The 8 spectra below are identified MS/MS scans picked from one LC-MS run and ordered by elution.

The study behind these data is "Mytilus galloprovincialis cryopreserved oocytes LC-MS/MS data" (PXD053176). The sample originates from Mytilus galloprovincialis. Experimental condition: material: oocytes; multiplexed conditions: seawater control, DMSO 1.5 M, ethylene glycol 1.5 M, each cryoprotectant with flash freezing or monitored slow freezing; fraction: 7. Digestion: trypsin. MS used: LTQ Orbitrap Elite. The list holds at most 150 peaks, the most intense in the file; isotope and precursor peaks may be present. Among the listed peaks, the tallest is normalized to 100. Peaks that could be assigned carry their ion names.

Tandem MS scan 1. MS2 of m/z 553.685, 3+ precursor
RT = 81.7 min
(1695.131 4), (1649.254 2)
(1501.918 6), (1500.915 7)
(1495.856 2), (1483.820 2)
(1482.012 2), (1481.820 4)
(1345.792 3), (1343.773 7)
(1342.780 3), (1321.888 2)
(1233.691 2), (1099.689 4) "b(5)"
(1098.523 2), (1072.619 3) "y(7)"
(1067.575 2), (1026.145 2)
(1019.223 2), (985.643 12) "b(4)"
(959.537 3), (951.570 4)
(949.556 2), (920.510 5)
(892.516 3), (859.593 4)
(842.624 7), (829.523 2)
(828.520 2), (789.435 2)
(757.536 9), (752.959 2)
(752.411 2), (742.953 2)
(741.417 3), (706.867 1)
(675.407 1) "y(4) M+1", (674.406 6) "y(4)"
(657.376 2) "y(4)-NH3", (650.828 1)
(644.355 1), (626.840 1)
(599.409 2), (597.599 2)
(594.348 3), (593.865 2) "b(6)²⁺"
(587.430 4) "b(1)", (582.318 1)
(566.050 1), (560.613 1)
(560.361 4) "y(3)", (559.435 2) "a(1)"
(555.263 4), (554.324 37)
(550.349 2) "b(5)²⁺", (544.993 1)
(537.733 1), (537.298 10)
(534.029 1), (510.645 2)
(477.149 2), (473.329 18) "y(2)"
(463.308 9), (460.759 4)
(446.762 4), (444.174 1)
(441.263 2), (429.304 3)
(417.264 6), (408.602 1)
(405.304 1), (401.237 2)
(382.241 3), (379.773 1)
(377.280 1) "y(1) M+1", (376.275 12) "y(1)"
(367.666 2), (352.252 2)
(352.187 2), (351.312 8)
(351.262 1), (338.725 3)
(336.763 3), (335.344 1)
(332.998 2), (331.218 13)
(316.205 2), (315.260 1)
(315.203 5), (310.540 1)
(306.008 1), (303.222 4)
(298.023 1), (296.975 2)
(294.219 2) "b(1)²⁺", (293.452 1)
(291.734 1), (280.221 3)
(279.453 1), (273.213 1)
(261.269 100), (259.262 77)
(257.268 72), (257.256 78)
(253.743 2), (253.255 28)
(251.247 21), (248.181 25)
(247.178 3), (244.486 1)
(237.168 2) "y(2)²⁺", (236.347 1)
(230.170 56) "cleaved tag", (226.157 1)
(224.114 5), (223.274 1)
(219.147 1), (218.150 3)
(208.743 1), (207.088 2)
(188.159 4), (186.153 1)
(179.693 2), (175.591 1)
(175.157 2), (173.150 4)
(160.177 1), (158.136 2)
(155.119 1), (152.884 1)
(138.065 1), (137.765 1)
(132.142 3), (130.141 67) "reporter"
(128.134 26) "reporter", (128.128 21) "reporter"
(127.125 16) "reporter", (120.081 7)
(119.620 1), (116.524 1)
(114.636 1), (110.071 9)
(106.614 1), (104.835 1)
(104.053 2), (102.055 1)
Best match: [+229.1629]-K[+229.1629]WIVNSPK[+229.1629] [0.90]
Calculated mass: 1658.0488 Da
Matched intensity: 26%
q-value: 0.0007
Measured neutral mass: 1658.033 Da

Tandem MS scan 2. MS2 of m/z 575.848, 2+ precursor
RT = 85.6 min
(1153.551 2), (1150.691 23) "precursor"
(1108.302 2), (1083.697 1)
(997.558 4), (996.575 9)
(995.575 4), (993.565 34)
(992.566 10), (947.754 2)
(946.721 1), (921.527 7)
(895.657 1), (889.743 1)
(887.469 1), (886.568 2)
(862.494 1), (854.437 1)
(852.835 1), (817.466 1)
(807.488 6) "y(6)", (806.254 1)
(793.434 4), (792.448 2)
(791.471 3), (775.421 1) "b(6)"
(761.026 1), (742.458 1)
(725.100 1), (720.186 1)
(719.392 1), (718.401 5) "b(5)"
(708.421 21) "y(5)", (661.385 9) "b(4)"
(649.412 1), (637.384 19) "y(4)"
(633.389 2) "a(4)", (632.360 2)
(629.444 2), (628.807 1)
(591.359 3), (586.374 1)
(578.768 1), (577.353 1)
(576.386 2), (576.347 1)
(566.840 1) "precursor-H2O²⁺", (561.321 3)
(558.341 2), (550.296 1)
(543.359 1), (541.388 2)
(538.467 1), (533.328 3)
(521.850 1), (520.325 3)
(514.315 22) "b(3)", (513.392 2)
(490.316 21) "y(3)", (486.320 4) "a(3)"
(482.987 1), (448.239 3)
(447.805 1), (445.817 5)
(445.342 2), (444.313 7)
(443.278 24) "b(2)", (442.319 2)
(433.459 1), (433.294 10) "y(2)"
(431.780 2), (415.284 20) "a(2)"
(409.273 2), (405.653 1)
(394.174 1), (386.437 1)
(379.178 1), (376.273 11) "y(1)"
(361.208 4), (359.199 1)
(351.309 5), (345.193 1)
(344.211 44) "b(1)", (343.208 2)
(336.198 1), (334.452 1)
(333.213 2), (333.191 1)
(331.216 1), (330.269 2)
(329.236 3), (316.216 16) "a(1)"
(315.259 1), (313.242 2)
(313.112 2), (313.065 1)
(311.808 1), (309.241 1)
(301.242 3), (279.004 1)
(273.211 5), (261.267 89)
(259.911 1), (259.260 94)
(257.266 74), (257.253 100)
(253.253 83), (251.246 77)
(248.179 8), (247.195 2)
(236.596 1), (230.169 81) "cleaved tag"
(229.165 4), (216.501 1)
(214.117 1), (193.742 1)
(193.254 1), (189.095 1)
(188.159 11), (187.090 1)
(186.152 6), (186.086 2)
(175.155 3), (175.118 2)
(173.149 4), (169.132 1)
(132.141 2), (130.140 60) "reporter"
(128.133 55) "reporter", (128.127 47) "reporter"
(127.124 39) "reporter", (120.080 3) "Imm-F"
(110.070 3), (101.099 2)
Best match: [+229.1629]-NVAFGGK[+229.1629] [0.99]
Calculated mass: 1149.6912 Da
Matched intensity: 41%
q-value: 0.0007
Measured neutral mass: 1149.681 Da

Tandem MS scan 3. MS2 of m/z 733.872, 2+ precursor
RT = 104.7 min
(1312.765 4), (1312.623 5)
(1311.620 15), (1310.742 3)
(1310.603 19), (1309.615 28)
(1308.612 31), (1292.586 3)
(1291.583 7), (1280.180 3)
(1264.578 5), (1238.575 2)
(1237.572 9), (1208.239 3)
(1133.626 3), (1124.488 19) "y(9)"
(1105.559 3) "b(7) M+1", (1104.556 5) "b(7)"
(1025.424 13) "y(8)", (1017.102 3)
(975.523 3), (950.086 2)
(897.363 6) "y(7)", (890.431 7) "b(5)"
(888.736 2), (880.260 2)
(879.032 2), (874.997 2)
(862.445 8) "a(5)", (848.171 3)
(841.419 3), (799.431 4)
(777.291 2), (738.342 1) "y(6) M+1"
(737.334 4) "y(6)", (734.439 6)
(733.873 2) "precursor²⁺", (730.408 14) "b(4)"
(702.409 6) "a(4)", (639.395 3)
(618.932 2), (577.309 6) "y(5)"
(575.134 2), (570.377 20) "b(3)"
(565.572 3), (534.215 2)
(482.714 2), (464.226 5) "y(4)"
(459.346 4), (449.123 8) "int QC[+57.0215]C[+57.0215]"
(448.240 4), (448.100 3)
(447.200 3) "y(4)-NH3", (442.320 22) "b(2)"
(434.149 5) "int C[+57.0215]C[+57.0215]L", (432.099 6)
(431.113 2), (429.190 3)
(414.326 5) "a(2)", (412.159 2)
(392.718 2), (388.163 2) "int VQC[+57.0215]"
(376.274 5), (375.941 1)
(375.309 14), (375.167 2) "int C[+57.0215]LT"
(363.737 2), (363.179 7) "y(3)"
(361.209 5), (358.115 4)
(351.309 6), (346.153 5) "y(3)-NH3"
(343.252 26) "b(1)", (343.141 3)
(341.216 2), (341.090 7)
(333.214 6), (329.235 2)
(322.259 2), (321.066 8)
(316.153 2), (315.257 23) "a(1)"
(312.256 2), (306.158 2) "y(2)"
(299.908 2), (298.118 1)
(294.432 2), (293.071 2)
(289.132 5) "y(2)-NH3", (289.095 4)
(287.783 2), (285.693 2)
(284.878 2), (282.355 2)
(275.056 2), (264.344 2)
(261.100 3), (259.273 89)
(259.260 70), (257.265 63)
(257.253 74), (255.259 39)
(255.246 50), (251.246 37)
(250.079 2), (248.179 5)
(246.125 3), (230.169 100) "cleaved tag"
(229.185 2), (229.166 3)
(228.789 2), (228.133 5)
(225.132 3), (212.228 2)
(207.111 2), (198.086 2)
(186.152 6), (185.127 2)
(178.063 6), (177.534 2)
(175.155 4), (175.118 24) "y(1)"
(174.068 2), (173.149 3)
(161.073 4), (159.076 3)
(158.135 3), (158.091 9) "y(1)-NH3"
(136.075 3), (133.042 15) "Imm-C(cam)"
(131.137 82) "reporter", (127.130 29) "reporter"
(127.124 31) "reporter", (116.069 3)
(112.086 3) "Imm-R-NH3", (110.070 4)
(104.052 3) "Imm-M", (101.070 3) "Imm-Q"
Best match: [+229.1629]-LVQC[+57.0215]C[+57.0215]LTGMR [0.99]
Calculated mass: 1465.7407 Da
Matched intensity: 40%
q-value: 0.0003
Measured neutral mass: 1465.729 Da

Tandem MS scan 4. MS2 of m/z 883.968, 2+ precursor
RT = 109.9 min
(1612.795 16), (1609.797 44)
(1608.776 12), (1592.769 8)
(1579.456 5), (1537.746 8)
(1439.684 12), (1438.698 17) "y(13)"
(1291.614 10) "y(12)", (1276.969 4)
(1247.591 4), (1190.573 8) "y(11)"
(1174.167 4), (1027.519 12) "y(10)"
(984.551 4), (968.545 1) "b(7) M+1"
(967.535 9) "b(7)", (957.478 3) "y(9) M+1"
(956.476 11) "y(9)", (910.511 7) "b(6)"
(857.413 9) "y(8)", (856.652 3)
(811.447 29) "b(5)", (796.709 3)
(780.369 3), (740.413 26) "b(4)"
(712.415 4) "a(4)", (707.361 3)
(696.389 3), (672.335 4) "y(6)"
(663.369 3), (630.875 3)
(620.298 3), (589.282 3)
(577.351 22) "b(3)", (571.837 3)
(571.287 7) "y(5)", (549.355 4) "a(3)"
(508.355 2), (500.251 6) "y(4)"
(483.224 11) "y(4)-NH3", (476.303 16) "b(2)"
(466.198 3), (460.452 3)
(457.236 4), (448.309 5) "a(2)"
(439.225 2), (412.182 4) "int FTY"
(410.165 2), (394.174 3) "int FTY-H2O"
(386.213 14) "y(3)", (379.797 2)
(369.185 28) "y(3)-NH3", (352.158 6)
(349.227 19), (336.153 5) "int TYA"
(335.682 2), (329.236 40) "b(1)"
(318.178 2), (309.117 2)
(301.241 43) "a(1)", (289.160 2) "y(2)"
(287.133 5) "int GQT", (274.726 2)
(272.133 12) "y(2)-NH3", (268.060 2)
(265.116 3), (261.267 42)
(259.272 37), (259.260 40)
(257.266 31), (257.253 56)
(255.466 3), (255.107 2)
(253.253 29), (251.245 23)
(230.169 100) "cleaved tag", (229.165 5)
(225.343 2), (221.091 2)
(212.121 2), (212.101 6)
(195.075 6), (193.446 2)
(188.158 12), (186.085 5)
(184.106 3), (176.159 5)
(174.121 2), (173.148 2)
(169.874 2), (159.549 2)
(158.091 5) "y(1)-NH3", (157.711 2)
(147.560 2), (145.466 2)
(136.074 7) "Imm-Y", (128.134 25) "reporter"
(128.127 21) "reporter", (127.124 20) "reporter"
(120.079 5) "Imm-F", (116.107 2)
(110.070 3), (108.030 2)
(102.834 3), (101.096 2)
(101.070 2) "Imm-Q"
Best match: [+229.1629]-VFTYAVGQTANPNR [0.99]
Calculated mass: 1765.9314 Da
Matched intensity: 51%
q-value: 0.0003
Measured neutral mass: 1765.921 Da

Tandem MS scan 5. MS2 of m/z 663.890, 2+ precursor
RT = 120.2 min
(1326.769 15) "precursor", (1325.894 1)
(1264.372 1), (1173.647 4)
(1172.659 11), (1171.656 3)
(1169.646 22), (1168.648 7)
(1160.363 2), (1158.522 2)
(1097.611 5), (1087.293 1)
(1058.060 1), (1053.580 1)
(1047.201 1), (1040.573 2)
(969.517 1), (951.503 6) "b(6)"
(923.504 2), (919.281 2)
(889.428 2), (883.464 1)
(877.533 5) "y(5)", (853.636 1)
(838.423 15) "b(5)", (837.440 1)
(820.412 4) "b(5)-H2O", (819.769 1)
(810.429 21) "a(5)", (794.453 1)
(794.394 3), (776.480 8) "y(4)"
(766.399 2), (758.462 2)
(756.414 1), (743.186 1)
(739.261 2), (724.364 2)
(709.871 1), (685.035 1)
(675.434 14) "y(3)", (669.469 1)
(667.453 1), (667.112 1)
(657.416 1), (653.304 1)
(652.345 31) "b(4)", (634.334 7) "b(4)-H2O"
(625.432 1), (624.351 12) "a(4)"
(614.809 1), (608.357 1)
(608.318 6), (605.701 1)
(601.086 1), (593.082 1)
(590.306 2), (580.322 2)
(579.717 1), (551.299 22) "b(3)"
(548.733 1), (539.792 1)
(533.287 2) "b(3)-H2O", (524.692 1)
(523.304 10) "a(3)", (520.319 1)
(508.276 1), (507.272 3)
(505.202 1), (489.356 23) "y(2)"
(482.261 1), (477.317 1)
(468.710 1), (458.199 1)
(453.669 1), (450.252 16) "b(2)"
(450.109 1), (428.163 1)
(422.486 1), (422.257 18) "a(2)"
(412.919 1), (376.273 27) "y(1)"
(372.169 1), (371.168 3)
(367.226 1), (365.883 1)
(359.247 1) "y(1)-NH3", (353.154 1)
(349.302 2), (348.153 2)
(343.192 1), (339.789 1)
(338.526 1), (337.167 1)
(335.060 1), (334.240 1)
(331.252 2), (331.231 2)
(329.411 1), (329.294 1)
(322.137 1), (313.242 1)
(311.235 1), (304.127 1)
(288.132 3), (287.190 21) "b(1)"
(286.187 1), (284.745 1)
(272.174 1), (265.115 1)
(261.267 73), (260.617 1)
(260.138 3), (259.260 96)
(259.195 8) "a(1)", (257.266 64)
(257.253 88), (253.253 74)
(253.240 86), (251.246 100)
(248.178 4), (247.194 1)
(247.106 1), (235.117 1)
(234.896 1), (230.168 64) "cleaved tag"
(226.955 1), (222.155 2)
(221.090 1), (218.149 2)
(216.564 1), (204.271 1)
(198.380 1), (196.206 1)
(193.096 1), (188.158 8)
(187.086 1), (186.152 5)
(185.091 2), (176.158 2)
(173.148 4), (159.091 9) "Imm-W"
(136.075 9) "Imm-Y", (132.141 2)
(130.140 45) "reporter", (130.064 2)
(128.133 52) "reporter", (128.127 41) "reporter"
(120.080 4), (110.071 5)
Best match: [+229.1629]-GYTTWLK[+229.1629] [0.99]
Calculated mass: 1325.7749 Da
Matched intensity: 39%
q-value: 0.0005
Measured neutral mass: 1325.765 Da

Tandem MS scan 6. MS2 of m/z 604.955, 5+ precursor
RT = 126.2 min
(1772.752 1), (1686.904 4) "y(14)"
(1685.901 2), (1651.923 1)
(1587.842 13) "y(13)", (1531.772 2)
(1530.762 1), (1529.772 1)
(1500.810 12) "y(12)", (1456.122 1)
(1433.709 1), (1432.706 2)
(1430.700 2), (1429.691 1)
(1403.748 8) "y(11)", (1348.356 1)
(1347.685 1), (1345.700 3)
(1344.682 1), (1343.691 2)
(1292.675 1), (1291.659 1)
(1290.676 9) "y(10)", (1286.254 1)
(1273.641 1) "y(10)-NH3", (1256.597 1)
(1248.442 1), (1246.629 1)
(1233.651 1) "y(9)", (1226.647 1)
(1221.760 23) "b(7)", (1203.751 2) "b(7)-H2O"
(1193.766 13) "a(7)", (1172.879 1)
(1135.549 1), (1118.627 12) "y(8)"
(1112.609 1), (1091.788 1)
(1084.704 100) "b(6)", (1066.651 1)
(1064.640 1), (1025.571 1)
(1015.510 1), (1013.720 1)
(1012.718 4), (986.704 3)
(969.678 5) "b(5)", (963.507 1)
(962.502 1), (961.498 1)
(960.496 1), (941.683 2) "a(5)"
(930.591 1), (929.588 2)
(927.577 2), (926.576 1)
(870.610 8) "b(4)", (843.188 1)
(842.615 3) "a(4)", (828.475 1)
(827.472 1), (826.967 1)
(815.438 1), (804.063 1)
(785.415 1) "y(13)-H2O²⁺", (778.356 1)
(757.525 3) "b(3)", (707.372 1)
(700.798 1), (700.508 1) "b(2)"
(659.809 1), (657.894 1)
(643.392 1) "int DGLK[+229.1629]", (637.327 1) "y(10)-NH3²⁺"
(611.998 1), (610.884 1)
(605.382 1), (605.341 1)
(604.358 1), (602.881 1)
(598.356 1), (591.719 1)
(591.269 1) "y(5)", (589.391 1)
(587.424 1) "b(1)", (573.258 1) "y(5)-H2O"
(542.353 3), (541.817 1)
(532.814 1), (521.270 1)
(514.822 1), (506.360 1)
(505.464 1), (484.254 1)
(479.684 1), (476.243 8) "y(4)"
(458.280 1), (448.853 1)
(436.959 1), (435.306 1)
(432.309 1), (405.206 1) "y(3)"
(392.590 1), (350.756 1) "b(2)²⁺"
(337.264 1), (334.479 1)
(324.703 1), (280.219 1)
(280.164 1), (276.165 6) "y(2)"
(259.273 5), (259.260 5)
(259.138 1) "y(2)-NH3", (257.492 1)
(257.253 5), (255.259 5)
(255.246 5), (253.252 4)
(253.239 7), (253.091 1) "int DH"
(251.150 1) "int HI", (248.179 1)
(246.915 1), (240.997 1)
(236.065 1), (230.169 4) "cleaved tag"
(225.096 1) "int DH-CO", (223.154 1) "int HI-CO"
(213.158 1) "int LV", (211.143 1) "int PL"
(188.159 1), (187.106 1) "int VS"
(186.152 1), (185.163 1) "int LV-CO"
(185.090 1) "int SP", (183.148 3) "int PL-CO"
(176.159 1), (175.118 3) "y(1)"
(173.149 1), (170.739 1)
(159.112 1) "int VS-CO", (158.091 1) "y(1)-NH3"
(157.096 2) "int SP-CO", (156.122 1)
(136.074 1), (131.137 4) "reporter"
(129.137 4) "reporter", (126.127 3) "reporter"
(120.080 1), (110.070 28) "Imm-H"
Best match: [+229.1629]-K[+229.1629]IGLVDHIVSPLGDGLK[+229.1629]DAETR [0.99]
Calculated mass: 3019.7639 Da
Matched intensity: 73%
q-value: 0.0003
Measured neutral mass: 3019.739 Da

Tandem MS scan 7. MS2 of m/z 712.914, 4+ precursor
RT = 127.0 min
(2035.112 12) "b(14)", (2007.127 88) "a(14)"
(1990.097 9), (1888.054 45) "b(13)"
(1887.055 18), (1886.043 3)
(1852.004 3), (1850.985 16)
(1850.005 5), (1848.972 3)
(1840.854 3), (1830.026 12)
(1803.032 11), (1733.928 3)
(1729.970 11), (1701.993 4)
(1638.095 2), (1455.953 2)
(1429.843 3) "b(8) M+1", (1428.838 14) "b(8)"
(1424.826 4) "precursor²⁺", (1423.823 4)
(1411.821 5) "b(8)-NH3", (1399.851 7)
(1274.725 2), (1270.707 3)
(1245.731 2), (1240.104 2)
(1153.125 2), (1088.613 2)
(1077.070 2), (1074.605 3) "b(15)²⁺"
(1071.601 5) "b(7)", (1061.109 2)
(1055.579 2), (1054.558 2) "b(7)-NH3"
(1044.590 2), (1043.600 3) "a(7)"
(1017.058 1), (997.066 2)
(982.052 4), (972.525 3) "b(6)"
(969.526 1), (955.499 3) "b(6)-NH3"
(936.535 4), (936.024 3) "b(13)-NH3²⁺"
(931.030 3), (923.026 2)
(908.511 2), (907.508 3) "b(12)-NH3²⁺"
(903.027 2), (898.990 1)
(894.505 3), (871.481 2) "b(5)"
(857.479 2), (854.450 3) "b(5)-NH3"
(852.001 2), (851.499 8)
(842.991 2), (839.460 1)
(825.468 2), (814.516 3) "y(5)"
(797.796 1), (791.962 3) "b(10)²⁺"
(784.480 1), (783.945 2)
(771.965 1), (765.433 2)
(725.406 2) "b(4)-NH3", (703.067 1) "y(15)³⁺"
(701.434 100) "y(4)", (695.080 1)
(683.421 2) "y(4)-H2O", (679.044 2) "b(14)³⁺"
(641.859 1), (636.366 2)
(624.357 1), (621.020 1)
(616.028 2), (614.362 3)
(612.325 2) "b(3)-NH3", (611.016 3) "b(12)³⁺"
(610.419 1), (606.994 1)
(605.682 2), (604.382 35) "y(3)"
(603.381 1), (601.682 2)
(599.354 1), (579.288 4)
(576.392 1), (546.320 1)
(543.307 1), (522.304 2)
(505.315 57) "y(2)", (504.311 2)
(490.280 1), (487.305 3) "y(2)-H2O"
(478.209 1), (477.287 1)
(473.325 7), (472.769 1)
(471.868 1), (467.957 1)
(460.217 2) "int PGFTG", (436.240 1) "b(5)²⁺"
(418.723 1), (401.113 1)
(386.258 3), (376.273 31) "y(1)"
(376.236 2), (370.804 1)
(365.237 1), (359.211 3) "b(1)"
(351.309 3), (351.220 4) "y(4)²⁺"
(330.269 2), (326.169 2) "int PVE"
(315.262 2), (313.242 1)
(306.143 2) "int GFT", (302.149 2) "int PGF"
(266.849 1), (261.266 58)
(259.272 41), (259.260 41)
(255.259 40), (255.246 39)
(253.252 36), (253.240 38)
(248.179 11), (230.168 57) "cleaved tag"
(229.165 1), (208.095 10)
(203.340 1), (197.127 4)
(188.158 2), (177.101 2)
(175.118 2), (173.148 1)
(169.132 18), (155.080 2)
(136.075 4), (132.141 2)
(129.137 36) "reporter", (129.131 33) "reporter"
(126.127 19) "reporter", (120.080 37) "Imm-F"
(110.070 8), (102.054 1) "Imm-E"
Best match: [+229.1629]-ENRLETVK[+229.1629]PGFTGFIPVEK[+229.1629] [0.99]
Calculated mass: 2847.6467 Da
Matched intensity: 51%
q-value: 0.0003
Measured neutral mass: 2847.627 Da

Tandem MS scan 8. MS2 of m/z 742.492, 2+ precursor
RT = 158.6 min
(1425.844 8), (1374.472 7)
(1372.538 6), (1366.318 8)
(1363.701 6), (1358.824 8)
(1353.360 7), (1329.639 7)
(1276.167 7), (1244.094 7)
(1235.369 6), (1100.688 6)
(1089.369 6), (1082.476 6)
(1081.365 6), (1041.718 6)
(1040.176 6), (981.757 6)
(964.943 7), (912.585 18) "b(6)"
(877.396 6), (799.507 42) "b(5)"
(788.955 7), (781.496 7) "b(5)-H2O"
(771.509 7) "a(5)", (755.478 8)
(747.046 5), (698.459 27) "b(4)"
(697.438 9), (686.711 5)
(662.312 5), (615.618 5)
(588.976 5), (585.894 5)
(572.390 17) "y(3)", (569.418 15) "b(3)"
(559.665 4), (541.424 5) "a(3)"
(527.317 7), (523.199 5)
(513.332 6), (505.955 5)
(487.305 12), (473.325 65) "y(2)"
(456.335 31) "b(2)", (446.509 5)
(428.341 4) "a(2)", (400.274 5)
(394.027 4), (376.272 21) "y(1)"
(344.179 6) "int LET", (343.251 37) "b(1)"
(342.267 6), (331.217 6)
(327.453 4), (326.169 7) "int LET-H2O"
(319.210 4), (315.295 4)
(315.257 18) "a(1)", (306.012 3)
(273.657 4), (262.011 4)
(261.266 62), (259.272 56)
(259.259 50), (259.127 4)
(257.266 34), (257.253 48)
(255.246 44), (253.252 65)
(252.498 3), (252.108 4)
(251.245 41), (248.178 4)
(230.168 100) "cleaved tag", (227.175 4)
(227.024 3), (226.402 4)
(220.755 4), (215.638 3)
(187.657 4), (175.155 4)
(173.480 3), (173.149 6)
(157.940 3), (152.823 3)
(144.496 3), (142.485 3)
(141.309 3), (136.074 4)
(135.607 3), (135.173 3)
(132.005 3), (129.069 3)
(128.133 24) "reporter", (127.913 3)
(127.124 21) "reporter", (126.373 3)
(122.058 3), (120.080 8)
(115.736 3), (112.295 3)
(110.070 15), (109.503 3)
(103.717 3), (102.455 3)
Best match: [+229.1629]-LLLETIVPK[+229.1629] [0.99]
Calculated mass: 1482.9791 Da
Matched intensity: 37%
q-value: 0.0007
Measured neutral mass: 1482.969 Da